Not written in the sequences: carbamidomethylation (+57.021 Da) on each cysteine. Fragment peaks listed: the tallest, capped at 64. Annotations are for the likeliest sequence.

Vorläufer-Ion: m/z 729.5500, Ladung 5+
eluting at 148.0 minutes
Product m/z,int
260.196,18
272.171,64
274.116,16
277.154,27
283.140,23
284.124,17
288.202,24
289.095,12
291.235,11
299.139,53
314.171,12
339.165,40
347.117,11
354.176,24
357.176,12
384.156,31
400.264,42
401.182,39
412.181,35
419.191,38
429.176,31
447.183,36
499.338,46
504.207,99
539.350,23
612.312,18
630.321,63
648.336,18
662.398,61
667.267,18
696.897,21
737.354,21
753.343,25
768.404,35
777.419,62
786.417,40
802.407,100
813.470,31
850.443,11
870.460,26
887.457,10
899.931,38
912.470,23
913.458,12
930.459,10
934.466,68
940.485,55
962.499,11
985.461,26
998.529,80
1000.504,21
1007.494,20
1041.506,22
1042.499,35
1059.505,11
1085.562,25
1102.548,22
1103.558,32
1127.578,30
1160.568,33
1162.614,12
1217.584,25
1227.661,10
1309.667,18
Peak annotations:
y2: 272.17
b5-H2O: 630.32
y6: 777.42
y5: 662.40
y7: 940.49
y4: 499.34
y3: 400.26
b3-H2O: 339.17
b9-NH3: 1042.50
PNAE internal: 412.18
y9: 1160.57
y8: 1103.56
GYY internal: 384.16
PNA internal: 283.14
b8-H2O: 912.47
b9-H2O: 1041.51
b5: 648.34
y7³⁺: 314.17
b3: 357.18
b9: 1059.51
b8: 930.46
Peptide: EVQKYPNAELAWCQEEHKNQGYYDYVKPR via the M+1 peak (probable, 90%)
Mods: only the fixed ones
Elemental formula: C163H236N44O50S
Matched intensity: 37%
Protein: 2-oxoglutarate dehydrogenase complex component E1 (OGDH, Q02218)
Organism: Homo sapiens
Measured neutral mass: 3642.714 Da (M+1 peak)
Order not shown by the fragments: E1-Q3, K4-Y5, P6-A8, L10-Q20, P28-R29

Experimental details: organism=Homo sapiens. Conditions of this sample: material: eutopic endometrial stromal cells; clinical group: control (no endometriosis); method: SILAC spike-in standard, Q Exactive LC-MS/MS. Digest: trypsin. Fragmented by HCD.